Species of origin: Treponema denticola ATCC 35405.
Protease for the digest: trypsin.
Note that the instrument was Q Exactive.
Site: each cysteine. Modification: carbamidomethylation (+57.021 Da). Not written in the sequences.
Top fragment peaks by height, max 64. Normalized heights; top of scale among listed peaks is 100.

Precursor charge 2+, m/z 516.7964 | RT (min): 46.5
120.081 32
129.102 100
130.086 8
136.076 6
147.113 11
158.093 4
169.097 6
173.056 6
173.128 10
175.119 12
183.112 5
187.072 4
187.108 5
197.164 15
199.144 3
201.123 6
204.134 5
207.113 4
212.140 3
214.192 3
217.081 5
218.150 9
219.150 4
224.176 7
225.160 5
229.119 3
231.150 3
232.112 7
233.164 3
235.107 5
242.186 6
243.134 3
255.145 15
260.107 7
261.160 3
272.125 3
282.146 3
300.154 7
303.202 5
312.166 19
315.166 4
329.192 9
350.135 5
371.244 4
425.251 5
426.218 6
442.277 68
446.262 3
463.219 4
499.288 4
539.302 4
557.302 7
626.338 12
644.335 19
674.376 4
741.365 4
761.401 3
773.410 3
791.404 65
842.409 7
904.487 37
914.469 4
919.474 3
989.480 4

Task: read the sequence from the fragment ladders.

Precursor m/z 516.7964, charge 2+, neutral mass 1031.578 Da.

y ions, from the C-terminus, starting at water plus a proton (19.018):
y1 175.119: +156.101 = R
y3 329.192: +154.073 = maybe G + P; order not shown
y4 442.277: +113.085 = L/I
y5 557.302: +115.025 = D
y6 644.335: +87.033 = S
y7 791.404: +147.069 = F
y8 904.487: +113.083 = L/I
Delta mass, final y ion to intact peptide (MH+): 128.10 = K

Together the steps give KLFSDL<154.073>R, with each open stretch written as its mass. L is written for L/I.

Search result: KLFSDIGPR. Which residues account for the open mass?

The gap of 154.073 is GP, calculated 154.074.
Its calculated mass is 1031.576 Da, and the precursor gives 1031.578.

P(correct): 99%
Ion assignments: imm. F (120.081) | y1-NH3 (158.093) | y1 (175.119) | int. DI-CO (201.123) | int. FS-CO (207.113) | a2 (214.192) | b2-H2O (224.176) | b2-NH3 (225.160) | int. DI (229.119) | int. LF-CO (233.164) | int. FS (235.107) | b2 (242.186) | y2-NH3 (255.145) | int. LF (261.160) | y3-NH3 (312.166) | y3 (329.192) | int. FSD (350.135) | b3-H2O (371.244) | y4-NH3 (425.251) | y4 (442.277) | int. LFSD (463.219) | y5 (557.302) | y6 (644.335) | y7 (791.404) | y8 (904.487)